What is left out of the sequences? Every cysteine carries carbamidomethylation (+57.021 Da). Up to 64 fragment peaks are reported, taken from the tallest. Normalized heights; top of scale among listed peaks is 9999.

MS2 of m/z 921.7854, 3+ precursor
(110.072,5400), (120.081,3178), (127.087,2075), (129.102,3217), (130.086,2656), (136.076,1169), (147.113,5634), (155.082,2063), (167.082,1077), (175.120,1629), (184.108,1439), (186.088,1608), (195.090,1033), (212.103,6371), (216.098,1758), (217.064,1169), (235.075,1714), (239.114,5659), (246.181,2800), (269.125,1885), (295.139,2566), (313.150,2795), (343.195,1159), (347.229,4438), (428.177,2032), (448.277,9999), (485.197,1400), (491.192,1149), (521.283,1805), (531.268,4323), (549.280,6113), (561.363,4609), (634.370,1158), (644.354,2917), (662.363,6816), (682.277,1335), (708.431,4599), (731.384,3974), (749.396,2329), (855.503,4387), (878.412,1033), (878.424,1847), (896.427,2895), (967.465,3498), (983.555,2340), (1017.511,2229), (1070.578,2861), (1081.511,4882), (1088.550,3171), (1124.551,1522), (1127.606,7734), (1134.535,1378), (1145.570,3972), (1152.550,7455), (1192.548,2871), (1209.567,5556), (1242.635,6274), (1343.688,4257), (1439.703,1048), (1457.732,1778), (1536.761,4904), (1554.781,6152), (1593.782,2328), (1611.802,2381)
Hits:
- HTGPGVLSM(+15.99)ANAGPNTN(+0.98)GSQFFITTVK - 0.99
Modified residues: oxidation on M9 and deamidation on N17; Elemental formula: C120H187N33O40S; Calculated mass: 2762.3334 Da; Intensity explained: 95%; Bond coverage: 22 of 26; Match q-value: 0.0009; Measured neutral mass: 2762.334 Da; Order not fixed by the main ion series: H1-T2, G3-V6
Fragment matches: 448.277 y4 | 1127.606 y10 | 1152.550 b12 | 662.363 b7 | 212.103 int. PN | 1242.635 y11 | 1554.781 y14 | 549.280 b6 | 239.114 b2 | 147.113 y1 | 1209.567 b13 | 110.072 imm. H | 1536.761 y14-H2O | 1081.511 b11 | 561.363 y5 | 708.431 y6 | 347.229 y3 | 855.503 y7 | 531.268 b6-H2O | 1343.688 y12 | 731.384 b8-H2O | 1145.570 b13-CH4SO | 967.465 b10 | 129.102 y1-H2O | 120.081 imm. F | 1088.550 b12-CH4SO | 644.354 b7-H2O | 896.427 b9 | 1192.548 b13-NH3 | 1070.578 y9 | 246.181 y2 | 313.150 int. PNT | 130.086 y1-NH3 | 295.139 int. PNT-H2O | 1611.802 y15 | 983.555 y8 | 749.396 b8 | 1593.782 y15-H2O | 1017.511 b11-CH4SO | 127.087 int. GP-CO | 155.082 int. GP | 428.177 int. PNTN(+0.98) | 269.125 int. GPN | 878.424 b9-H2O | 521.283 a6 | 1457.732 y13 | 216.098 int. NT | 235.075 int. SM(+15.99) | 186.088 int. AN | 1124.551 a12 | 184.108 int. PN-CO | 485.197 int. PNTN(+0.98)G | 1134.535 b12-H2O | 217.064 int. SM(+15.99)-H2O | 634.370 a7 | 1439.703 y13-H2O

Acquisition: Organisms in this study: Spodoptera frugiperda and Trichoplusia ni. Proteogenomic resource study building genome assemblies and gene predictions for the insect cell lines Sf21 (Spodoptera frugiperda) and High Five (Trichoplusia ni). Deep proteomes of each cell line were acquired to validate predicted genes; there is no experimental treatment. Sample details: strain: Sf21; material: cells; extract: tryptic peptides, high pH reversed-phase prefractionated; method: MaxQuant Andromeda peak list, HCD FTMS. Protease: trypsin. Charge deconvolution was applied to those fragments whose charge was readable.